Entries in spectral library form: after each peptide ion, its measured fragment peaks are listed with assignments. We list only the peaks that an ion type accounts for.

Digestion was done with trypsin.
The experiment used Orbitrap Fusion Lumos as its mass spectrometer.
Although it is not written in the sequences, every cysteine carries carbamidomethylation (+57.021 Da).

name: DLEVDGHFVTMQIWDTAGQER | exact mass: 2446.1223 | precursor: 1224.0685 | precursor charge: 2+
Peak m/z, relative abundance, label
110.071, 27.8, imm. H
167.092, 7.0, int. GH-CO
175.119, 20.3, y(1)
195.087, 10.9, int. GH
201.123, 27.2, a(2)
229.118, 27.3, b(2)
257.140, 6.3, int. HF-CO
285.135, 11.0, int. HF
304.160, 4.3, y(2)
310.114, 10.2, int. DGH
342.156, 16.1, int. GHF
358.161, 28.9, b(3)
409.181, 4.7, int. VDGH
472.211, 3.9, y(4)-NH3
489.241, 15.0, y(4)
543.253, 4.0, y(5)-NH3
560.276, 12.0, y(5)
629.274, 4.6, b(6)
661.325, 100.0, y(6)
738.341, 57.7, a(7)
748.327, 5.7, b(7)-H2O
759.328, 4.8, y(7)-NH3
766.334, 60.4, b(7)
776.350, 26.0, y(7)
885.410, 26.2, a(8)
895.386, 8.8, b(8)-H2O
913.406, 53.1, b(8)
962.430, 53.9, y(8)
984.471, 7.8, a(9)
1012.470, 33.3, b(9)
1075.510, 34.8, y(9)
1095.507, 15.3, b(10)-H2O
1113.517, 8.0, b(10)
1186.552, 7.0, y(10)-NH3
1203.573, 37.7, y(10)
1226.544, 4.1, b(11)-H2O
1244.552, 4.7, b(11)
1334.610, 40.1, y(11)
1372.612, 11.7, b(12)
1418.622, 7.2, y(12)-NH3
1435.659, 88.4, y(12)
1485.691, 6.7, b(13)
1534.729, 74.7, y(13)
1681.792, 44.6, y(14)
2447.118, 28.2, precursor
Confidence in the match: confident, 99%